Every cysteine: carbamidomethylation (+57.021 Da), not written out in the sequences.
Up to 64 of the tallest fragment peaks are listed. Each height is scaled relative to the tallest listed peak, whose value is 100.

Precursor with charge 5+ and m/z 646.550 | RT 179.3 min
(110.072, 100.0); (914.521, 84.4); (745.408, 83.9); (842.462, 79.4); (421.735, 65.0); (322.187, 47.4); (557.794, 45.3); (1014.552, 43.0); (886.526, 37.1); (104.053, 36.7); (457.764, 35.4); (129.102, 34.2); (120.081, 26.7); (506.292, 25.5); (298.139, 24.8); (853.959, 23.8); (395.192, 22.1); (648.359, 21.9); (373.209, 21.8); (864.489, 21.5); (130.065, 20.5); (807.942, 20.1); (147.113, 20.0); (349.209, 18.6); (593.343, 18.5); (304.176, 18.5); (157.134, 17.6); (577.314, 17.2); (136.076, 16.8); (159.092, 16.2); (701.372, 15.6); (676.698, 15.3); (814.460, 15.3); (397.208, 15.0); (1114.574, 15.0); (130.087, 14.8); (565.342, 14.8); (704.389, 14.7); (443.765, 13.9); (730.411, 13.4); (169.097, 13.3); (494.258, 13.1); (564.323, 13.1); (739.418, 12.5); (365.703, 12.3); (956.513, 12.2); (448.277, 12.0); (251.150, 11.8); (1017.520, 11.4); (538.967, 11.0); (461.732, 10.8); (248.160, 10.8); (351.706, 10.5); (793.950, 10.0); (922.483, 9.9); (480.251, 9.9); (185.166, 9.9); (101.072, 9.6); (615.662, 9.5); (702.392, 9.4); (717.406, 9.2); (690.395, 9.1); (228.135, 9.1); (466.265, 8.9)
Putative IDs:
1. ALHPREPLPPIQQHIWNMLNPPAEVTTK at M+1: highly likely, 90%
Molecular formula: C147H231N41O39S
Calculated mass: 3226.7074 Da
Bond coverage: 17 of 27
Measured neutral mass: 3227.714 Da (M+1 peak)
Order not shown by the fragments: A1-H3, P4-E6, P7-L8, P10-Q13, W16-N17, M18-L19
Fragment ions:
mz,ion
147.113,y1
248.160,y2
349.209,y3
448.277,y4
577.314,y5
648.359,y6
745.408,y7
373.209,y7++
842.462,y8
421.735,y8++
956.513,y9
322.187,b3
704.389,b6
914.521,b8
457.764,b8++
506.292,b9++
739.418,b13++
807.942,b14++
538.967,b14+++
864.489,b15++
1014.552,b17++
676.698,b17+++
129.102,y1-H2O
130.087,y1-NH3
304.176,b3-H2O
730.411,b13-H2O++
157.134,a2
886.526,a8
169.097,internal PA
228.135,internal LN
251.150,internal LH
298.139,internal PAE
395.192,internal PPAE
397.208,internal PAEV
494.258,internal PPAEV
593.343,internal PREPL
690.395,internal PREPLP
701.372,internal PPIQQH
717.406,internal PIQQHI
101.072,imm Q
104.053,imm M
110.072,imm H
159.092,imm W

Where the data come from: The sample was sourced from Homo sapiens. Conditions of this sample: material: peripheral blood mononuclear cells; treatment: untreated control; extract: cytoplasmic proteins; method: LC-MS/MS, Q Exactive. Proteins were proteolysed with trypsin. Fragmentation type: HCD.